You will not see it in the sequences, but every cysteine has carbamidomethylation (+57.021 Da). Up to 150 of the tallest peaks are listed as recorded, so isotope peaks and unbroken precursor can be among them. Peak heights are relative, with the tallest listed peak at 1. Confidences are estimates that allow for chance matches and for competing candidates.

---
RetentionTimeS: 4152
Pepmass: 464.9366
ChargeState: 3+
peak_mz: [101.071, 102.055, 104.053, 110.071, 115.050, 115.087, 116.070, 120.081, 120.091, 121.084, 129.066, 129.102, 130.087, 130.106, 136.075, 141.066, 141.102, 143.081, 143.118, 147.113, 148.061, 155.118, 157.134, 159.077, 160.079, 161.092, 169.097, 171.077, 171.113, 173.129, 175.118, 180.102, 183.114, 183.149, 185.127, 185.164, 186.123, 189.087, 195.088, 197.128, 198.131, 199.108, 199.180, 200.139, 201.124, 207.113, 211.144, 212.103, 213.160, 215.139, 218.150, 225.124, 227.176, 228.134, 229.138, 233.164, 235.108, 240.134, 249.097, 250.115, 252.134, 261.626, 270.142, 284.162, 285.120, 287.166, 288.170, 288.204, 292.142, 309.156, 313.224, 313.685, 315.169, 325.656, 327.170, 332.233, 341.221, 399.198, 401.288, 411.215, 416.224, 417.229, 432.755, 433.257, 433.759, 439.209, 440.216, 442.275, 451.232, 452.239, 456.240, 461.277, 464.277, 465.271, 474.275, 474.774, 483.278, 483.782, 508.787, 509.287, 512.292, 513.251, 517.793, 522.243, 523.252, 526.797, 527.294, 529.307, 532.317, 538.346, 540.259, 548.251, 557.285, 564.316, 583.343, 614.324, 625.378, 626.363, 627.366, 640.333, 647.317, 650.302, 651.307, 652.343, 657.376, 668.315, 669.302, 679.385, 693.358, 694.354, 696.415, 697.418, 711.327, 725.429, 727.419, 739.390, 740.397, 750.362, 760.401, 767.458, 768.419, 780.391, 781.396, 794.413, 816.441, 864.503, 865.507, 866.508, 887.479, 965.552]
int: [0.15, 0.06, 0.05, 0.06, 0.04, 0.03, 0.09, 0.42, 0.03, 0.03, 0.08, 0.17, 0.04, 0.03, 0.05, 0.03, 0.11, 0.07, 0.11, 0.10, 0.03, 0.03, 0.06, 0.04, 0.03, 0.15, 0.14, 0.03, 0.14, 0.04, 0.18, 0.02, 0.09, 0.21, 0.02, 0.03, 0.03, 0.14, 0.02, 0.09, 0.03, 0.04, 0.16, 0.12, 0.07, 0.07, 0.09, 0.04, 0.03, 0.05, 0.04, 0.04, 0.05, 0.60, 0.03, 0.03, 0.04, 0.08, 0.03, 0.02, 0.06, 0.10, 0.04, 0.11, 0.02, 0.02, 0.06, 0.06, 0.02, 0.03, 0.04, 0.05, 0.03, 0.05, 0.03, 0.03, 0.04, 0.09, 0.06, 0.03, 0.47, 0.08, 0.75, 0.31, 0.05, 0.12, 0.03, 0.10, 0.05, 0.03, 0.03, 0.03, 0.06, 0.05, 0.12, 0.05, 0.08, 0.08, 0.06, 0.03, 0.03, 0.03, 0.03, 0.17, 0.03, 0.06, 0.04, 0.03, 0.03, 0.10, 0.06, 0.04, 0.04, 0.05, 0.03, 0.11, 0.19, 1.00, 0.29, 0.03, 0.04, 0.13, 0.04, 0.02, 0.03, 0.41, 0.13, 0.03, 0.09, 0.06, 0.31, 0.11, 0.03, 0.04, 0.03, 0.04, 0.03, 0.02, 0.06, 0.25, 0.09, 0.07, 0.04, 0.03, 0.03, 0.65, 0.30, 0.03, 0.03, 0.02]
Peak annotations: immonium H at 110.071 | b(2) at 115.050 | int AA-CO at 115.087 | int AS-H2O at 141.066 | int PA-CO at 141.102 | int AA at 143.081 | int GI-CO at 143.118 | int AS at 159.077 | int ST-CO at 161.092 | int PA at 169.097 | int ST-H2O at 171.077 | int GI at 171.113 | int LS-CO at 173.129 | y(1) at 175.118 | int LS-H2O at 183.114 | int ST at 189.087 | int TP at 199.108 | int IL-CO at 199.180 | a(3) at 200.139 | int LS at 201.124 | int IL at 227.176 | b(3) at 228.134 | b(3) 13C at 229.138 | int PAA at 240.134 | y(2) at 288.204 | a(4) at 313.224 | b(4) at 341.221 | y(3) at 401.288 | y(8)²⁺ at 432.755 | y(8)²⁺ 13C at 433.257 | y(8)²⁺ 13C2 at 433.759 | y(9)-H2O²⁺ at 474.275 | y(9)-H2O²⁺ 13C at 474.774 | y(9)²⁺ at 483.278 | y(9)²⁺ 13C at 483.782 | y(10)-H2O²⁺ at 517.793 | y(10)²⁺ at 526.797 | y(10)²⁺ 13C at 527.294 | b(6) at 529.307 | y(4) at 538.346 | y(11)²⁺ at 583.343 | y(5) at 625.378 | b(7) at 626.363 | b(7) 13C at 627.366 | b(8)-H2O at 679.385 | y(6) at 696.415 | y(6) 13C at 697.418 | y(7) at 767.458 | b(9) at 768.419 | y(8) at 864.503 | y(8) 13C at 865.507 | y(8) 13C2 at 866.508 | y(9) at 965.552
Proposed sequence: GGILSTPAASHIIR
Estimated confidence: 0.99
PTMs: none
Molecular formula: C61H105N19O18
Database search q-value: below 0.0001
Further peaks fit a co-eluting peptide: HGPFTQVPLPGSR, charge 3, m/z 464.92; its peaks: b(2) at 195.088 | b(3) at 292.142 | y(4) at 416.224 | b(4) at 439.209 | b(5) at 540.259 | b(6) at 668.315 | y(7) at 725.429

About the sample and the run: The digestion used trypsin. Acquired on Orbitrap Exploris 480 with HCD.